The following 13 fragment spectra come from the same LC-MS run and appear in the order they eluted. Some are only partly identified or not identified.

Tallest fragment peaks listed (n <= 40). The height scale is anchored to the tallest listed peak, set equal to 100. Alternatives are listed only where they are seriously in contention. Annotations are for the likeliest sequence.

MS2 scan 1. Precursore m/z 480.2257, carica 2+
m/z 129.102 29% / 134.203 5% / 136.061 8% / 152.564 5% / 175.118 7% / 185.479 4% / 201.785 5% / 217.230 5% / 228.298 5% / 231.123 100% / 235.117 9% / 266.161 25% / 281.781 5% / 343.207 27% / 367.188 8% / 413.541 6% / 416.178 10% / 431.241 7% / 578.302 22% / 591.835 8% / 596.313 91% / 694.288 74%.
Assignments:
m/z 175.118: y1 +R
m/z 343.207: y3 +PA
m/z 694.288: y6 +PSS[Phospho]
m/z 416.178: y7++ +H
m/z 266.161: b2 +KH
m/z 596.313: y6-H3PO4
m/z 367.188: y7-H3PO4++
m/z 235.117: int(HP)
First choice: KHPSS[Phospho]PAR
Assignment confidence: 80%
Also possible: KHPS[Phospho]SPAR 15%
The site of the modification is ambiguous.
Organism: Homo sapiens

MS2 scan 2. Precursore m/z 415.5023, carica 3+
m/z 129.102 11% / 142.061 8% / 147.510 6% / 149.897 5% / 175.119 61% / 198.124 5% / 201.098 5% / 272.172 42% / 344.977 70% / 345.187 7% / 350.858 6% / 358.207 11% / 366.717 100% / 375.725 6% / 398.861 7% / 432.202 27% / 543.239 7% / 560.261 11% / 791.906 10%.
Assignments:
m/z 175.119: y1 +R
m/z 272.172: y2 +P
m/z 432.202: y3 +C[Carbamidomethyl]
m/z 560.261: y4 +Q
m/z 543.239: y4-NH3
First choice: KC[Carbamidomethyl]SQT[Phospho]QC[Carbamidomethyl]PR
Assignment confidence: 50%
Also possible: KC[Carbamidomethyl]S[Phospho]QTQC[Carbamidomethyl]PR 45%
The site of the modification is ambiguous.
Organism: Homo sapiens

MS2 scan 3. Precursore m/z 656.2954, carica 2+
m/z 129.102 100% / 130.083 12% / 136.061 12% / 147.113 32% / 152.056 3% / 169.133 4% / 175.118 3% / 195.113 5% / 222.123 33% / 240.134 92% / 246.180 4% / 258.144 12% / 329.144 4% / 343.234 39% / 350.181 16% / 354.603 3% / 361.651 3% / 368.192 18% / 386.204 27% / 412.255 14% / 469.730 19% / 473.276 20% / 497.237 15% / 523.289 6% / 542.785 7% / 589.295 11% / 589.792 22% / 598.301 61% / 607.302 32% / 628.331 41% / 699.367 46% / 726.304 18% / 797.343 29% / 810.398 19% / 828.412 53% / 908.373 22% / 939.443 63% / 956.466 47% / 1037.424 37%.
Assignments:
m/z 147.113: y1 +K
m/z 246.180: y2 +V
m/z 343.234: y3 +P
m/z 726.304: y6 +SES[Phospho]
m/z 797.343: y7 +A
m/z 258.144: b2 +EK
m/z 386.204: b3 +Q
m/z 129.102: y1-H2O
m/z 412.255: y4-H3PO4
m/z 628.331: y6-H3PO4
m/z 699.367: y7-H3PO4
m/z 828.412: y8-H3PO4
m/z 908.373: y8-H2O
m/z 956.466: y9-H3PO4
m/z 1037.424: y9-NH3
m/z 542.785: y10-H3PO4++
m/z 240.134: b2-H2O
m/z 368.192: b3-H2O
m/z 497.237: b4-H2O
m/z 607.302: p-H3PO4++
m/z 329.144: int(QEA)
First choice: EKQEASES[Phospho]PVK
Assignment confidence: 98%
Also possible: none close
Chemical formula: C51H87N14O24P
Organism: Homo sapiens
Order not fixed by the main ion series: E1-K2, S6-S8

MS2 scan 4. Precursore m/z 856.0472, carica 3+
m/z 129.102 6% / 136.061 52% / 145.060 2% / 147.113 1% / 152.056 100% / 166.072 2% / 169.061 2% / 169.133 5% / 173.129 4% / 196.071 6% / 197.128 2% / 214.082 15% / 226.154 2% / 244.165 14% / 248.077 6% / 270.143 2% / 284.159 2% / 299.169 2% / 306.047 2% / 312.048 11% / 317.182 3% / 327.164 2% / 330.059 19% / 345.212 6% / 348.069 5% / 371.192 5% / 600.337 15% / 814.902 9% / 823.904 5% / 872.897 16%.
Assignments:
m/z 147.113: y1 +K
m/z 244.165: y2 +P
m/z 345.212: y3 +T
m/z 600.337: y6 +PAS
m/z 872.897: y17++
m/z 145.060: b2 +GS
m/z 129.102: y1-H2O
m/z 226.154: y2-H2O
m/z 823.904: y17-H3PO4++
m/z 214.082: b3-H2O
m/z 327.164: b4-H2O
m/z 270.143: int(PAT)
m/z 284.159: int(SPV)
m/z 371.192: int(SSPV)
First choice: GSSLSSESSPVSSPATNHSS[Phospho]PASTPK
Assignment confidence: 30%
Also possible: GSSLSSESSPVSS[Phospho]PATNHSSPASTPK 15%; GSSLSSESSPVSSPATNHS[Phospho]SPASTPK 5%
The site of the modification is ambiguous.

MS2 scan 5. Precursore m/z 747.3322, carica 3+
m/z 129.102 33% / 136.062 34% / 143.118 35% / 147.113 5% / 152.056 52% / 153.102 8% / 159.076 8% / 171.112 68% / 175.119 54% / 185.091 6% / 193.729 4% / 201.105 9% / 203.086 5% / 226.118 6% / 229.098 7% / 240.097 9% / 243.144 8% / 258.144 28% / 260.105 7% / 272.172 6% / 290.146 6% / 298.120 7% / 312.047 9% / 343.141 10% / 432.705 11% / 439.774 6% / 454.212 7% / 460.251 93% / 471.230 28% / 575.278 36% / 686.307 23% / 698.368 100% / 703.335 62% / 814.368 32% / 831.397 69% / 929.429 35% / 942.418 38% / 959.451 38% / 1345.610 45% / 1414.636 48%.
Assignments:
m/z 175.119: y1 +R
m/z 290.146: y2 +D
m/z 460.251: y4 +GL
m/z 575.278: y5 +D
m/z 703.335: y6 +Q
m/z 831.397: y7 +Q
m/z 959.451: y8 +Q
m/z 1345.610: y12
m/z 171.112: b2 +VA
m/z 258.144: b3 +S
m/z 686.307: y6-NH3
m/z 814.368: y7-NH3
m/z 942.418: y8-NH3
m/z 471.230: y8-H2O++
m/z 1414.636: y13-H3PO4
m/z 153.102: b2-H2O
m/z 143.118: a2
m/z 159.076: int(AS)
m/z 185.091: int(SP)
m/z 201.105: int(PM-CO)
m/z 203.086: int(AM)
m/z 229.098: int(PM)
m/z 243.144: int(NK)
m/z 260.105: int(MQ)
m/z 343.141: int(PMN)
First choice: VASPMNKS[Phospho]PSAMQQQDGLDR
Assignment confidence: 85%
Also possible: VASPMNKSPS[Phospho]AMQQQDGLDR 10%
The site of the modification is ambiguous.
Chemical formula: C87H147N28O35PS2
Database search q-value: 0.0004
Organism: Homo sapiens
Order not fixed by the main ion series: V1-A2, P4-S8, P9-M12, G17-L18

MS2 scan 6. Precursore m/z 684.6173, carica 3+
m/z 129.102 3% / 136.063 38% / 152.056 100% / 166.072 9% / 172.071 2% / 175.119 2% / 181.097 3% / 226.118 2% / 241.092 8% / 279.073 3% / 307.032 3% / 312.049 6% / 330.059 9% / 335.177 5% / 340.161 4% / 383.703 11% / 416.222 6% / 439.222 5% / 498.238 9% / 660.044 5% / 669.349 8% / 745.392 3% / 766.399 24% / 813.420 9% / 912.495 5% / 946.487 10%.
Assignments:
m/z 175.119: y1 +R
m/z 669.349: y5
m/z 335.177: y5++
m/z 766.399: y6 +P
m/z 383.703: y6++
m/z 946.487: y8-H3PO4
First choice: YS[Phospho]PSNGPPQPT[Phospho]PPPHYR
Assignment confidence: 70%
Also possible: YSPS[Phospho]NGPPQPT[Phospho]PPPHYR 10%
The site of the modification is ambiguous.

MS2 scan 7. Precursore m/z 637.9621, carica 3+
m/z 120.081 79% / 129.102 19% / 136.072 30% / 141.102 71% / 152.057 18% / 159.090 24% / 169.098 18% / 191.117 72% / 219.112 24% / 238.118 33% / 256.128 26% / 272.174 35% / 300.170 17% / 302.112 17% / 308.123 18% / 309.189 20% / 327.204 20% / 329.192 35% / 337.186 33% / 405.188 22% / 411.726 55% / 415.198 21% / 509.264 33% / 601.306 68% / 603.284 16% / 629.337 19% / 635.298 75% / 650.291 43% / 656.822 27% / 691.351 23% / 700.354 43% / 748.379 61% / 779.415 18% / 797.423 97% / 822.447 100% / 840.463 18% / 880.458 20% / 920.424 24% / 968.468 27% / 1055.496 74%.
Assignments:
m/z 329.192: y3 +PGR
m/z 629.337: y7
m/z 797.423: y9 +PA
m/z 650.291: y13++
m/z 300.170: b2 +IW
m/z 415.198: b3 +D
m/z 779.415: y9-H2O
m/z 880.458: y10-H3PO4
m/z 509.264: y11-H3PO4++
m/z 601.306: y13-H3PO4++
m/z 700.354: y15-H3PO4++
m/z 272.174: a2
m/z 238.118: int(TPG-H2O)
m/z 256.128: int(TPG)
m/z 159.090: W immonium
First choice: IWDPTPSHT[Phospho]PAGAATPGR
Assignment confidence: 90%
Also possible: none close
Chemical formula: C81H123N24O28P
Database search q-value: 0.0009
Organism: Homo sapiens
Order not fixed by the main ion series: I1-W2, P4-T5, P6-T9, P10-A11, G12-T15, P16-R18

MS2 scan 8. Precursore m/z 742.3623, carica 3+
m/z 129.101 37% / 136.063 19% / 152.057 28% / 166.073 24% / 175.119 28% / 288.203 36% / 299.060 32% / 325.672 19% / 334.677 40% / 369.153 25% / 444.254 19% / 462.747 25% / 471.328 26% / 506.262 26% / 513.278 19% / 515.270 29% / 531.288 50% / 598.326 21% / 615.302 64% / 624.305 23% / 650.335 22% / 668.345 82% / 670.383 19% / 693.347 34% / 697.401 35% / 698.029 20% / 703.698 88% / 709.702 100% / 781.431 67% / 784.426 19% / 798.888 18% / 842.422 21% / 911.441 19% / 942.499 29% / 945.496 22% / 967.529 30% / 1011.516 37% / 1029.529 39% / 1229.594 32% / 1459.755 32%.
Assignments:
m/z 175.119: y1 +R
m/z 288.203: y2 +L
m/z 598.326: b6
m/z 697.401: b7 +V
m/z 784.426: b8 +S
m/z 942.499: b10 +SA
m/z 1029.529: b11 +S
m/z 515.270: b11++
m/z 624.305: b13++ +MS
m/z 1459.755: b15 +VL
m/z 842.422: b17++ +HS
m/z 444.254: y4-H3PO4
m/z 531.288: y5-H3PO4
m/z 668.345: y6-H3PO4
m/z 334.677: y6-H3PO4++
m/z 781.431: y7-H3PO4
m/z 967.529: y9-H3PO4
m/z 462.747: b10-H2O++
m/z 1011.516: b11-H2O
m/z 506.262: b11-H2O++
m/z 1229.594: b13-H2O
m/z 615.302: b13-H2O++
m/z 709.702: p-H3PO4+++
First choice: RPGTSVVSSASMSVLHSSS[Phospho]LR
Assignment confidence: 80%
Also possible: RPGTSVVSSASMSVLHSS[Phospho]SLR 15%
The site of the modification is ambiguous.
Organism: Homo sapiens

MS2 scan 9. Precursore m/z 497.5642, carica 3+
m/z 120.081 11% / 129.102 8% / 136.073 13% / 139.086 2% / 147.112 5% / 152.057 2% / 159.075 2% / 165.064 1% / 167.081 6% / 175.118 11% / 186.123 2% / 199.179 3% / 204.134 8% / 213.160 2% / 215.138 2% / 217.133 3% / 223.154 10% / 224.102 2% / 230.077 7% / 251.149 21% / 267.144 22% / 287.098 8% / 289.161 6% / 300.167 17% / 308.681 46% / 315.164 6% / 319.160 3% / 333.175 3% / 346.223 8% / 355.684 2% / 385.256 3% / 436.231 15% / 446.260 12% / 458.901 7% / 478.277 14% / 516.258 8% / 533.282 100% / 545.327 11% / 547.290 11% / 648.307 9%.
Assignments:
m/z 175.118: y1 +R
m/z 289.161: y2 +N
m/z 436.231: y3 +F
m/z 533.282: y4 +P
m/z 267.144: y4++
m/z 648.307: y5 +D
m/z 251.149: b2 +HL
m/z 478.277: b4 +LN
m/z 516.258: y4-NH3
m/z 346.223: b3-H2O
m/z 223.154: a2
m/z 120.081: F immonium
First choice: HLLNS[Phospho]PTDPFNR
Assignment confidence: 95%
Also possible: none close
Chemical formula: C62H96N19O22P
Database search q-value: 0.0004
Organism: Homo sapiens
Order not fixed by the main ion series: H1-L2, L3-N4, S5-T7

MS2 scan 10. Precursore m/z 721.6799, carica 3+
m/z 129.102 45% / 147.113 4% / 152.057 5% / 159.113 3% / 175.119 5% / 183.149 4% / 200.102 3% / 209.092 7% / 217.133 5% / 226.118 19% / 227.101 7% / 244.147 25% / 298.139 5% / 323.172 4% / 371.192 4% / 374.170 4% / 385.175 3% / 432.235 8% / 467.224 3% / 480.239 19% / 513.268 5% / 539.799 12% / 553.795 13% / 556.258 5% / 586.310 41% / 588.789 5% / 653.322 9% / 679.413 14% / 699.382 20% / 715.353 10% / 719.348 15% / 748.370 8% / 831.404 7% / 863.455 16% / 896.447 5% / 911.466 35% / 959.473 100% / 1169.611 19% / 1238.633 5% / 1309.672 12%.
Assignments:
m/z 175.119: y1 +R
m/z 586.310: y4 +PWQ
m/z 715.353: y5 +E
m/z 959.473: y7 +PF
m/z 480.239: y7++
m/z 1169.611: y9 +PL
m/z 1238.633: y10-H3PO4
m/z 1309.672: y11-H3PO4
m/z 911.466: y16-H3PO4++
m/z 226.118: b2-H2O
m/z 227.101: b2-NH3
m/z 323.172: b3-H2O
m/z 896.447: b9-H3PO4
m/z 553.795: b11-H3PO4++
m/z 298.139: int(PEA)
m/z 374.170: int(PFE)
m/z 385.175: int(PEAS)
m/z 513.268: int(PEASK)
First choice: KDPEASKAS[Phospho]PLPFEPWQR
Assignment confidence: 90%
Also possible: none close
Chemical formula: C95H144N25O31P
Organism: Homo sapiens
Order not fixed by the main ion series: K1-S9, P10-L11, P12-F13, P15-Q17

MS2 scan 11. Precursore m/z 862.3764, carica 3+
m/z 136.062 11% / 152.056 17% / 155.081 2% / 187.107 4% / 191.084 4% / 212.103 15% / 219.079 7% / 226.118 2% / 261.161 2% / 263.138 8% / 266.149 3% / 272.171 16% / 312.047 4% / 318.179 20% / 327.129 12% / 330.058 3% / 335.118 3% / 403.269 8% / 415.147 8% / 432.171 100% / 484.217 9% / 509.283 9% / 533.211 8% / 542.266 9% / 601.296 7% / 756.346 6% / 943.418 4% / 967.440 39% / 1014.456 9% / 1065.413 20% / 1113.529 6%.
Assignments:
m/z 272.171: y2 +PR
m/z 1065.413: y9
m/z 533.211: y9++
m/z 219.079: b2 +SM
m/z 601.296: b6
m/z 509.283: y5-H3PO4
m/z 756.346: y7-H3PO4
m/z 967.440: y9-H3PO4
m/z 484.217: b5-H2O
m/z 191.084: a2
First choice: SMVSPVPS[Phospho]PTGTISVPNSC[Carbamidomethyl]PAS[Phospho]PR
Assignment confidence: 45%
Also possible: SMVS[Phospho]PVPSPTGTISVPNSC[Carbamidomethyl]PAS[Phospho]PR 25%; SMVSPVPSPTGTIS[Phospho]VPNSC[Carbamidomethyl]PAS[Phospho]PR 10%; SMVSPVPSPTGT[Phospho]ISVPNSC[Carbamidomethyl]PAS[Phospho]PR 5%
The site of the modification is ambiguous.
Organism: Homo sapiens

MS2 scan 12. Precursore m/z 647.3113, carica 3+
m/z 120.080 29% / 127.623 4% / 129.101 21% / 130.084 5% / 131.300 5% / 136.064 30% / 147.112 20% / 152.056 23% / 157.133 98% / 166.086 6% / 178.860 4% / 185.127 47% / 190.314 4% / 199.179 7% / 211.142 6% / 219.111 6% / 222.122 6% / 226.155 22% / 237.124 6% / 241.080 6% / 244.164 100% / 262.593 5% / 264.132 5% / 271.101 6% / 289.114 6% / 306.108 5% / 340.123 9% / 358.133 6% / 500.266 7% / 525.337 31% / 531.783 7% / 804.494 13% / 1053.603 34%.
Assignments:
m/z 147.112: y1 +K
m/z 244.164: y2 +P
m/z 525.337: y5 +PAL
m/z 500.266: y9++
m/z 185.127: b2 +AL
m/z 129.101: y1-H2O
m/z 130.084: y1-NH3
m/z 226.155: y2-H2O
m/z 804.494: y8-H3PO4
m/z 157.133: a2
m/z 211.142: int(PL)
m/z 289.114: int(SSGG)
First choice: ALSSGGSITS[Phospho]PPLS[Phospho]PALPK
Assignment confidence: 40%
Also possible: ALSSGGS[Phospho]ITSPPLS[Phospho]PALPK 15%; ALSSGGSIT[Phospho]SPPLS[Phospho]PALPK 10%; ALSS[Phospho]GGSITSPPLS[Phospho]PALPK 10%
The site of the modification is ambiguous.

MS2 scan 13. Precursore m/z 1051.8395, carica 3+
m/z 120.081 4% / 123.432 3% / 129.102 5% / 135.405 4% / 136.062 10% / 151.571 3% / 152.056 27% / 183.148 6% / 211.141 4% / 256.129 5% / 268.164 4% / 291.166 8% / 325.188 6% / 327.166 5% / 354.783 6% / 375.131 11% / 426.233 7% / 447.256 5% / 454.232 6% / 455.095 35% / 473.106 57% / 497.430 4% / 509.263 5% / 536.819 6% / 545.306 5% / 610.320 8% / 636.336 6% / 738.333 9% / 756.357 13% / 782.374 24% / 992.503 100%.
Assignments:
m/z 291.166: y3 +GSK
m/z 447.256: y5 +GV
m/z 610.320: y6 +Y
m/z 782.374: y8 +GD
m/z 992.503: y10 +PL
m/z 129.102: y1-H2O
m/z 756.357: b8-H3PO4
m/z 256.129: int(PSA)
m/z 268.164: int(PLG)
m/z 325.188: int(PLN)
m/z 327.166: int(PSAA)
m/z 426.233: int(TPLN)
m/z 454.232: int(PLNE)
First choice: SNT[Phospho]PTSSVPSAAVTPLNESLQPLGDYGVGSK
Assignment confidence: 15%
Also possible: S[Phospho]NTPTSSVPSAAVTPLNESLQPLGDYGVGSK 10%; SNTPTSSVPSAAVT[Phospho]PLNESLQPLGDYGVGSK 10%; SNTPTSS[Phospho]VPSAAVTPLNESLQPLGDYGVGSK 5%
The site of the modification is ambiguous.

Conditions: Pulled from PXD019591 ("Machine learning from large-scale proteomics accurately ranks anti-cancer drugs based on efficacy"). Sample organism: Homo sapiens. The sample: material: cancer cell line. Proteolysis was carried out with trypsin. Spectra were acquired on Q Exactive Plus.